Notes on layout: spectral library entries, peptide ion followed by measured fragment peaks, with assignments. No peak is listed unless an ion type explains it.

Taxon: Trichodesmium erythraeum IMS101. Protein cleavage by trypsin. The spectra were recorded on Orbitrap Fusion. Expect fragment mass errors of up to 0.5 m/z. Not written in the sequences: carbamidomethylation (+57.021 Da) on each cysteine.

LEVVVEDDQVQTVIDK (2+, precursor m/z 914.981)
147.12 7 y1
215.17 21 a2
243.13 100 b2
262.11 21 y2
325.16 7 b3-17
342.22 85 b3
375.20 18 y3
413.24 14 a4
441.24 34 b4
442.17 10 b4 isotope
474.23 10 y4
575.32 22 y5
669.28 7 b6
686.34 21 y6-17
687.32 8 y6-17 isotope
703.40 18 y6
704.40 7 y6 isotope
802.42 19 y7
930.51 11 y8
1045.56 8 y9
1160.52 14 y10
1161.61 8 y10 isotope
1289.59 25 y11
1290.62 21 y11 isotope
1388.60 21 y12
1389.64 21 y12 isotope
1487.63 10 y13
Probability correct: 0.99

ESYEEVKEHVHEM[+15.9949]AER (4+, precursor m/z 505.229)
136.10 100 imm(Y)
428.23 34 y10(3+)
433.35 14 b7(2+)
497.95 24 b8(2+)
512.73 21 y8(2+)
522.27 19 y4
641.30 22 y10(2+)
690.95 16 y11(2+)
788.39 36 y6
789.37 22 y6 isotope
Probability correct: 0.95

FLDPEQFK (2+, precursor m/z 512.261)
129.19 13 y1-18
147.08 13 y1
233.17 78 a2
261.20 15 b2
294.18 14 y2
404.27 15 y3-18
405.18 23 y3-17
422.25 16 y3
533.26 7 y4-18
551.27 42 y4
552.25 8 y4 isotope
630.32 13 y5-18
648.32 100 y5
649.29 33 y5 isotope
746.33 7 y6-17
763.32 36 y6
764.34 15 y6 isotope
876.47 9 y7
Probability correct: 0.99